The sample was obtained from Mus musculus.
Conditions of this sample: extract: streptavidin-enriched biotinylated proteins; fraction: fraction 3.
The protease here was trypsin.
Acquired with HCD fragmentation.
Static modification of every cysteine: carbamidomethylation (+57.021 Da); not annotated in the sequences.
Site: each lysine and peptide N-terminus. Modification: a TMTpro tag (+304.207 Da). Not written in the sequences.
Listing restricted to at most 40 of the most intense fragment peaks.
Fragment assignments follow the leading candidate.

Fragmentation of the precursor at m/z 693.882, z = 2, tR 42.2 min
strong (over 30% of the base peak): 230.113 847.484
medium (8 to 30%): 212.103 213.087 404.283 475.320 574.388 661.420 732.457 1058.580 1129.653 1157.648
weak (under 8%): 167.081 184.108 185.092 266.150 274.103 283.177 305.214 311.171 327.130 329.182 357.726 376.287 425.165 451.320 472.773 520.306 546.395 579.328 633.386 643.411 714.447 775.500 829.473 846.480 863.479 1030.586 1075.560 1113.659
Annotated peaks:
y2 230.113
y3 329.182
b1 404.283
b2 475.320
b3 574.388
b4 661.420
b5 732.457
b6 847.484
b8 1058.580
b9 1157.648
y2-H2O 212.103
y2-NH3 213.087
y3-H2O 311.171
b4-H2O 643.411
b5-H2O 714.447
b6-H2O 829.473
a1 376.287
a3 546.395
a8 1030.586
a9 1129.653
int. SAD 274.103
int. DPN 327.130
intact tag 305.214
Call: VAVSADPNVPN [0.99]
PTMs: only the fixed ones
Formula: C54[13C]7H100N14[15N]2O20
Matched intensity: 91%
Bonds covered: 8 of 10
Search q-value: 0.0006
Organism: Mus musculus
Precursor neutral mass: 1385.749 Da
Specificity: one end was not made by the enzyme